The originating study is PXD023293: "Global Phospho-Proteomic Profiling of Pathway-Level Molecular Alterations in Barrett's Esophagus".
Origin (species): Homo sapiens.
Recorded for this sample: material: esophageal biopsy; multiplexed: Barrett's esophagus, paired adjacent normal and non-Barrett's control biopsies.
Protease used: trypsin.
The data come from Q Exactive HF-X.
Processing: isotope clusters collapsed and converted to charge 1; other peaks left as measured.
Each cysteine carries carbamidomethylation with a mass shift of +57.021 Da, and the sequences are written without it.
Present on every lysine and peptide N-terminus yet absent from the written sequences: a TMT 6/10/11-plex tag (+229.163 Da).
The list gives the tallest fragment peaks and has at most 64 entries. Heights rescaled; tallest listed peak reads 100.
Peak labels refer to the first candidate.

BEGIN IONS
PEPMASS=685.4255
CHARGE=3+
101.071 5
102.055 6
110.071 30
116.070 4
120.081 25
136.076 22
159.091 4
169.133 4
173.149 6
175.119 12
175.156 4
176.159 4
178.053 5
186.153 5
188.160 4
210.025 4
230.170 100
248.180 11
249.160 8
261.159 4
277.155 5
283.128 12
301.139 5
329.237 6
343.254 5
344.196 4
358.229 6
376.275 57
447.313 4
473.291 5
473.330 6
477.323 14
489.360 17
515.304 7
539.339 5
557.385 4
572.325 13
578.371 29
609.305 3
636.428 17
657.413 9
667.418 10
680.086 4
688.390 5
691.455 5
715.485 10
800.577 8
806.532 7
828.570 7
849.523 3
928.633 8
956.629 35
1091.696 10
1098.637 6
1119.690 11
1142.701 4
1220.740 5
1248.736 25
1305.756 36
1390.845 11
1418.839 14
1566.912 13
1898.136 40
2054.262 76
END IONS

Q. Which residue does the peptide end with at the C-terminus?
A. Lysine, i.e. K.

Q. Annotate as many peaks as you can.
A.
376.275 → y1
489.360 → y2
636.428 → y3
806.532 → y5
1098.637 → y7
358.229 → b1
715.485 → b2
828.570 → b3
956.629 → b4
1119.690 → b5
1248.736 → b6
1305.756 → b7
1418.839 → b8
800.577 → a3
928.633 → a4
1091.696 → a5
1220.740 → a6
1390.845 → a8
2054.262 → parent
101.071 → Q immonium
102.055 → E immonium
120.081 → F immonium
136.076 → Y immonium
230.170 → intact tag

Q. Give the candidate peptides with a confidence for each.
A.
1. QKLQYEGIFIK: firm

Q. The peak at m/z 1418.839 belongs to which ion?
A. At m/z 1418.839: b8, corresponding to the first 8 residues (QKLQYEGI), charge 1+.

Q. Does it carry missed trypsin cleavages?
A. 1, C-terminal to K2.